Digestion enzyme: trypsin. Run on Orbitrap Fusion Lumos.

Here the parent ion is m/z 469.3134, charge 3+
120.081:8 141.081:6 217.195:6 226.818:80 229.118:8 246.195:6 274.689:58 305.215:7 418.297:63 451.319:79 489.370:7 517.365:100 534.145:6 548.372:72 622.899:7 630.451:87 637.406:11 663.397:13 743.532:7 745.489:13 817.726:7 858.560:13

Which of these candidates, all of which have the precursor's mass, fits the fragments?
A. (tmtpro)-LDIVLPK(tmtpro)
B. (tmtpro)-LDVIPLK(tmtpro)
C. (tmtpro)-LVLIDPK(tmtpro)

Which one? C, (tmtpro)-LVLIDPK(tmtpro).

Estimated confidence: 99%
Assignments: 451.32: y1+ +K(tmtpro), 548.37: y2+ +P, 274.69: y2++, 663.40: y3+ +D, 418.30: b1+ +(tmtpro)-L, 517.37: b2+ +V, 630.45: b3+ +L, 743.53: b4+ +I, 858.56: b5+ +D, 489.37: a2+, 229.12: internal ID, 305.22: whole tag